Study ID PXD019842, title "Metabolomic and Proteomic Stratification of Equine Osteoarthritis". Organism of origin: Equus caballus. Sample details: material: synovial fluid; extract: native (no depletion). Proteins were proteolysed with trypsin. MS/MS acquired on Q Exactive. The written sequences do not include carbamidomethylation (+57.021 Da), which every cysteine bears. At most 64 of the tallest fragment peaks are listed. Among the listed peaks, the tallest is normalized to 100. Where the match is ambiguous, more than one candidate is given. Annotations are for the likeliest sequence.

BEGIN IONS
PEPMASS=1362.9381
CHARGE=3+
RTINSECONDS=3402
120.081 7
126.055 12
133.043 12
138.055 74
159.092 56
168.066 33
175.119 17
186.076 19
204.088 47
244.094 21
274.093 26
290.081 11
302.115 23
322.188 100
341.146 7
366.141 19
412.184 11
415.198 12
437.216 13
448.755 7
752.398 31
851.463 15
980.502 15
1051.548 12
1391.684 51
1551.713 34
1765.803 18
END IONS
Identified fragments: 175.119 (y1), 322.188 (y2), 437.216 (y3), 752.398 (y6), 851.463 (y7), 980.502 (y8), 1051.548 (y9), 1391.684 (y12), 1551.713 (y13), 1765.803 (y15), 244.094 (internal DQ), 290.081 (internal CE), 302.115 (internal DW), 341.146 (internal PEN), 412.184 (internal PENA), 415.198 (internal IDW), 120.081 (immonium F), 133.043 (immonium C(cam)), 159.092 (immonium W)
Best match: DGVGDICETDFDQDQVIDWIDVCPENAEVTLTDFR, strong
Error: +3.5 ppm
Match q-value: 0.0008
Species: Equus caballus
Neutral mass: 4085.792 Da
Residues the ladder does not order: D1-I20, D21-V22, P24-N26, T30-T32